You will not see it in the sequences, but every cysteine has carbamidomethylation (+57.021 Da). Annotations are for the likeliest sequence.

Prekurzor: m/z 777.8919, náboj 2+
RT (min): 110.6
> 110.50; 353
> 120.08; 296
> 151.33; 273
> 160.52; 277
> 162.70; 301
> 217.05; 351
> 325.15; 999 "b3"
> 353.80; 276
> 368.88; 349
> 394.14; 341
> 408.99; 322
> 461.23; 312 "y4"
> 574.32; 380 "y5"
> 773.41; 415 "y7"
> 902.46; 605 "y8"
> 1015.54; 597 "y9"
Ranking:
1. (pyro)-QNVSQLEAQLQDAK: high
Mods: cyclisation to pyroglutamate on the N-terminus
Elemental formula: C65H107N19O25
Calculated monoisotopic mass: 1553.7686 Da
Error: +0.4 ppm
Share of listed intensity explained: 51%
Observed mass: 1553.769 Da

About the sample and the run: Organism(s): Sparus aurata. Sample conditions: material: skin mucus; treatment: hypoxia. Proteolytic enzyme: trypsin. The mass spectrometer used for acquisition was Q Exactive.